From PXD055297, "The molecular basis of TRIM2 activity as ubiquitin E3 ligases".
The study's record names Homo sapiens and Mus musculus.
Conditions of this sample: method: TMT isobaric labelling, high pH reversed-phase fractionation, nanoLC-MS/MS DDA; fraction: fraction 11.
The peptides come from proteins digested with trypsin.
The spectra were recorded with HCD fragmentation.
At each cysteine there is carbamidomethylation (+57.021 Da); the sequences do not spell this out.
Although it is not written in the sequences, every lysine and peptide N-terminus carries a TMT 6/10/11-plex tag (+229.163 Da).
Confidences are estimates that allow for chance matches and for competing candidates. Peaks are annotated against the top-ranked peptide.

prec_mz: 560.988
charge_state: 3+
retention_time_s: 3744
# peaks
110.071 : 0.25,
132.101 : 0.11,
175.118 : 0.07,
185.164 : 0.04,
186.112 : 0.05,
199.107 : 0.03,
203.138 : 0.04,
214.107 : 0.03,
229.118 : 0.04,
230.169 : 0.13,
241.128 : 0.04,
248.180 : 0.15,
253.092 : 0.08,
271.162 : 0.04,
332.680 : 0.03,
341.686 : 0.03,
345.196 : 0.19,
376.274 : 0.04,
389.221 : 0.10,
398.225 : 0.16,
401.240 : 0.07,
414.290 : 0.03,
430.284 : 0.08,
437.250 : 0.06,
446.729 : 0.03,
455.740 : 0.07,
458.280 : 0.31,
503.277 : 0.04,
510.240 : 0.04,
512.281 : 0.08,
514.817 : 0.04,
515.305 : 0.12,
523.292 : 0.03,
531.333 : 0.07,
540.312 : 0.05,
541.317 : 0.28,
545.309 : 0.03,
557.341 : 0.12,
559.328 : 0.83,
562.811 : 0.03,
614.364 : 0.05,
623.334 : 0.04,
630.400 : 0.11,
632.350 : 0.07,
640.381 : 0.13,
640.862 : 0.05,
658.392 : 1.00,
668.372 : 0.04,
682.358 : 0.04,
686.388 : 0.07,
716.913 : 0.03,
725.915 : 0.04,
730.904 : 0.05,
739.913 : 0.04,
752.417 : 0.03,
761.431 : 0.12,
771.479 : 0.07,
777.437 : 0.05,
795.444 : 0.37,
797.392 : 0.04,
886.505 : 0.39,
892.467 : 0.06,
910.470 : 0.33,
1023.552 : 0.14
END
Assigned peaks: 132.101 = y(1), 203.138 = y(2), 401.240 = y(4), 557.341 = y(5), 795.444 = y(7), 398.225 = y(7)++, 910.470 = y(8), 455.740 = y(8)++, 345.196 = b(1), 458.280 = b(2), 559.328 = b(3), 658.392 = b(4), 771.479 = b(5), 886.505 = b(6), 1023.552 = b(7), 512.281 = b(7)++, 562.811 = b(8)++, 640.862 = b(9)++, 739.913 = b(11)++, 540.312 = y(5)-NH3, 777.437 = y(7)-H2O, 389.221 = y(7)-H2O++, 892.467 = y(8)-H2O, 446.729 = y(8)-H2O++, 541.317 = b(3)-H2O, 640.381 = b(4)-H2O, 503.277 = b(7)-H2O++, 632.350 = b(9)-NH3++, 730.904 = b(11)-H2O++, 430.284 = a(2), 531.333 = a(3), 630.400 = a(4), 199.107 = int(PT), 229.118 = int(LD), 253.092 = int(DH), 510.240 = int(DHTR), 110.071 = imm. H, 230.169 = intact tag
Sequence: DLTVLDHTRPTAL, probability 99%
Chemical formula: C71[13C]4H126N19[15N]O23; Monoisotopic mass: 1679.9409 Da; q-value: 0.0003; Precursor neutral mass: 1679.942 Da; Peptide ends: one end was not made by the enzyme